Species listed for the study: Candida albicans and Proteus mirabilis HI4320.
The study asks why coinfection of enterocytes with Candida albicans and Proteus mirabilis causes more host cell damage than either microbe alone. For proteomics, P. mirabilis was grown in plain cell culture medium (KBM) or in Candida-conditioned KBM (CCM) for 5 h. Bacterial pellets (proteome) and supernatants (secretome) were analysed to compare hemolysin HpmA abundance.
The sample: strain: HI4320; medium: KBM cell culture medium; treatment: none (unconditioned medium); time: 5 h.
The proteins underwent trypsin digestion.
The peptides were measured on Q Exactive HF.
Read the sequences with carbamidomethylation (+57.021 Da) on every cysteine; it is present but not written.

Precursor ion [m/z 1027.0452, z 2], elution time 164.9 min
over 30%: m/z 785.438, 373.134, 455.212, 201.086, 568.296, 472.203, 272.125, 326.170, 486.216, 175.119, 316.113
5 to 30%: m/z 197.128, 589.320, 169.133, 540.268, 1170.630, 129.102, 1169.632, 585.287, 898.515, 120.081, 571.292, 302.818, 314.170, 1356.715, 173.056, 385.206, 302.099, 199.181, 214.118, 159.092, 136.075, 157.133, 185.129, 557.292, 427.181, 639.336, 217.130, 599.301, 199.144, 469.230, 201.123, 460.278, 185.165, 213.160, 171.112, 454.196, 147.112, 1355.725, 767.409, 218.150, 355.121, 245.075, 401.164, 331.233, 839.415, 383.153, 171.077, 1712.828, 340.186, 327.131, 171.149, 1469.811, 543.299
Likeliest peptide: VGDEAILWGDVLPVEEIAK (confidence 0.99)
Formula: C94H149N21O30
Theoretical neutral mass: 2052.0779 Da
Backbone bonds with an ion: 13 of 18
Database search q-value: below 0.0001
Taxon: Proteus mirabilis
Order not shown by the fragments: V1-D3, G9-V11, P13-V14
Annotation:
129.102 a2
147.112 y1
159.092 imm. W
201.123 y2-NH3
218.150 y2
272.125 b3
302.099 internal-GDE
314.170 internal-EAI
316.113 internal-DEA
326.170 internal-PVE
331.233 y3
373.134 internal-GDEA
383.153 b4-H2O
385.206 internal-GDVL
401.164 b4
454.196 b5-H2O
455.212 internal-PVEE
460.278 y4
472.203 b5
557.292 a6
568.296 internal-PVEEI
585.287 b6
589.320 y5
639.336 internal-PVEEIA
785.438 y7
898.515 y8
1169.632 y11
1170.630 y11 M+1
1355.725 y12